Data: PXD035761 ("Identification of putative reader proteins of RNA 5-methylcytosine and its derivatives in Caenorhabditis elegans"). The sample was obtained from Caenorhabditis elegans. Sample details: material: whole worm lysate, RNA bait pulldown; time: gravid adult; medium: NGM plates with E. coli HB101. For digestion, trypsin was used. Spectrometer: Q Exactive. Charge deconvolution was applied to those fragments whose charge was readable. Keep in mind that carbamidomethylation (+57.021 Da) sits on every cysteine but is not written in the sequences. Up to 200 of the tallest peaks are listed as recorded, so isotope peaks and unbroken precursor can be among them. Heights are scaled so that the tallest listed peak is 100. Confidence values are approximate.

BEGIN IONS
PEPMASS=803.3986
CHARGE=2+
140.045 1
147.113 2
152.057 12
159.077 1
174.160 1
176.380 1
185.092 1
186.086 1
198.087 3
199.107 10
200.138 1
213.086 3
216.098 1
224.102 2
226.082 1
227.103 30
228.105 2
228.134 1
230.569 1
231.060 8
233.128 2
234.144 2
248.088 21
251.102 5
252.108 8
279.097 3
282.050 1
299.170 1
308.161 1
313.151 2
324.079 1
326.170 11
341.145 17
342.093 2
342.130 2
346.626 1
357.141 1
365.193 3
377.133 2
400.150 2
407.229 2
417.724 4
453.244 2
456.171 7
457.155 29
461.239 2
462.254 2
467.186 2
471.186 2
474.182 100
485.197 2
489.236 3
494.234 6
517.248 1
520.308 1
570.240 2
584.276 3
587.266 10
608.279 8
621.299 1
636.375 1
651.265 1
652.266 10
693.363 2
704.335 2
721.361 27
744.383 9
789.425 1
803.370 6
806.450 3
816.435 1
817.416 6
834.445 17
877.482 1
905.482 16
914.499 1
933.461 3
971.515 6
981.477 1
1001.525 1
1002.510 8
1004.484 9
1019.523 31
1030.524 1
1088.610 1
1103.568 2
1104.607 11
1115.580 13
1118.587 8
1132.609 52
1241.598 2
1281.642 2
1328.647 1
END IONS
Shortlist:
- HNLENLLANLPEND: high, 99%
Mods: none
Precursor error: +2.0 ppm
Protein match: Nuclear anchorage protein 1 (anc-1, Q9N4M4)
Observed mass: 1604.783 Da
Residues the ladder does not order: H1-N2, N13-D14
Ions assigned: int. AN 186.086 | int. PE-CO 199.107 | int. NL-CO 200.138 | int. PE 227.103 | int. PE isotope 228.105 | int. NL 228.134 | y2-NH3 231.060 | y2 248.088 | b2 252.108 | int. LAN 299.170 | int. PEN 341.145 | b3 365.193 | y3 377.133 | b7++ 417.724 | b8++ 453.244 | y4-H2O 456.171 | y4-NH3 457.155 | y4 474.182 | b4 494.234 | y5-NH3 570.240 | y5 587.266 | b5 608.279 | a6 693.363 | b6-NH3 704.335 | b6 721.361 | a7 806.450 | b7-H2O 816.435 | b7-NH3 817.416 | b7 834.445 | a8 877.482 | b8 905.482 | b9 1019.523 | a10 1104.607 | b10-NH3 1115.580 | b10 1132.609 | y11 1241.598